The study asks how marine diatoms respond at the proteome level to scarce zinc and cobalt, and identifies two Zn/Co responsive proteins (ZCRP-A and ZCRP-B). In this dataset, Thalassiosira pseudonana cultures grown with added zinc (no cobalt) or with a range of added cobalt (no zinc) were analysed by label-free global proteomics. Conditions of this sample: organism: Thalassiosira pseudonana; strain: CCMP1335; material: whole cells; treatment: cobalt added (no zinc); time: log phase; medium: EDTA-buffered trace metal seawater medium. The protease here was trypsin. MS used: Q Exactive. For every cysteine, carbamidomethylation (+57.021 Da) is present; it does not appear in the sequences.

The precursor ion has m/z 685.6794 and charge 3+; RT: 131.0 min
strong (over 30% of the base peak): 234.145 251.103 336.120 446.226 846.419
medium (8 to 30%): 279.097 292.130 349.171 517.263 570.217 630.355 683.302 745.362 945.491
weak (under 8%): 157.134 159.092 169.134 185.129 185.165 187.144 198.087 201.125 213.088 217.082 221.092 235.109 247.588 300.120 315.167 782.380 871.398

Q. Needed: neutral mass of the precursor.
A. 2054.016 Da. Working: subtract the proton mass 1.00728 from the m/z, then multiply by 3.

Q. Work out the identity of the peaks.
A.
- a2, 251.103
- y4, 446.226
- y8, 846.419
- b3, 336.120
- y2, 234.145
- b2, 279.097
- y5, 517.263
- y9, 945.491
- GYA internal, 292.130
- b5, 570.217
- y7, 745.362
- y6, 630.355
- b6, 683.302
- y3, 349.171
- b7, 782.380
- AI-CO internal, 157.134
- PDS internal, 300.120
- AI internal, 185.129
- YG internal, 221.092
- PD internal, 213.088
- VNT internal, 315.167
- VT internal, 201.125
- YA internal, 235.109
- TD internal, 217.082

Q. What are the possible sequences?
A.
1. DYGYAIVNTLVTDLAPDSK (high, 99%)

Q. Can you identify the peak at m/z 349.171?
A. Peak m/z 349.171 -> y3: the last 3 residues (DSK), charge 1+.

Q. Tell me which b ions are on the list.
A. b2, b3, b5, b6 and b7.